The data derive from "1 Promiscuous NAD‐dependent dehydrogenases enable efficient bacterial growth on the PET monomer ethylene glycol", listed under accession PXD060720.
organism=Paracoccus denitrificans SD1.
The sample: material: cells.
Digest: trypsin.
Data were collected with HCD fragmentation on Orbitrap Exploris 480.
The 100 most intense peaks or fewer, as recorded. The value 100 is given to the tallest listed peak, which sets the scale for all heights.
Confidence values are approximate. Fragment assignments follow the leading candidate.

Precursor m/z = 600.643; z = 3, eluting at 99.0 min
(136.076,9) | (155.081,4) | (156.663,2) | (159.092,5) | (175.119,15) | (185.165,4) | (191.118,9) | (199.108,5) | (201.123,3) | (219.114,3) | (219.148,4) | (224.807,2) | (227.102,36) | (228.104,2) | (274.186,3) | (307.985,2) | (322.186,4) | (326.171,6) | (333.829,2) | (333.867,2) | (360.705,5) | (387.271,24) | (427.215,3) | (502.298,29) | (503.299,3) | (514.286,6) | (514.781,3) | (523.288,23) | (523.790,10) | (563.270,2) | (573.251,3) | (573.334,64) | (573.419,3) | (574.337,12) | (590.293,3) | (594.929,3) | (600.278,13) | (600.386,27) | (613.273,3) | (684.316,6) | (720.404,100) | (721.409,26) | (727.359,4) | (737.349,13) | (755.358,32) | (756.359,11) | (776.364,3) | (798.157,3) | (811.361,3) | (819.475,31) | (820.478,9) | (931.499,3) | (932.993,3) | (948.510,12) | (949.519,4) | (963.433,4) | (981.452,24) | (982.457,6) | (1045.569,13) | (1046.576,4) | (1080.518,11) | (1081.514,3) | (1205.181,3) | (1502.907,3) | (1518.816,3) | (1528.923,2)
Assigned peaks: 175.119 is y(1) +R | 274.186 is y(2) +V | 387.271 is y(3) +L | 502.298 is y(4) +D | 573.334 is y(5) +A | 720.404 is y(6) +F | 360.705 is y(6)^2+ | 819.475 is y(7) +V | 948.510 is y(8) +E | 1045.569 is y(9) +P | 523.288 is y(9)^2+ | 155.081 is b(2) +GP | 613.273 is b(6) | 684.316 is b(7) +A | 755.358 is b(8) +A | 981.452 is b(10) +PE | 1080.518 is b(11) +V | 931.499 is y(8)-NH3 | 514.286 is y(9)-H2O^2+ | 514.781 is y(9)-NH3^2+ | 737.349 is b(8)-H2O | 963.433 is b(10)-H2O | 727.359 is a(8) | 191.118 is internal-FA-CO | 199.108 is internal-PE-CO | 201.123 is internal-SL | 219.114 is internal-FA | 227.102 is internal-PE | 326.171 is internal-PEV | 427.215 is internal-PSLE | 228.104 is internal-PE M+1 | 503.299 is y(4) M+1 | 523.790 is y(9)^2+ M+1 | 574.337 is y(5) M+1 | 721.409 is y(6) M+1 | 756.359 is b(8) M+1 | 820.478 is y(7) M+1 | 949.519 is y(8) M+1 | 982.457 is b(10) M+1 | 1046.576 is y(9) M+1 | 1081.514 is b(11) M+1
Best hit: GPSLEEAAPEVFADLVR
How sure: 0.99
Alternative assignments: none close
Modifications: none; Monoisotopic mass: 1798.9101 Da; Explained intensity: 84%; Bonds covered: 12 of 16; Source protein: Pyruvate, phosphate dikinase (Pden_0541, A1AZF9); Location: 261-277; Protein's organism: Paracoccus denitrificans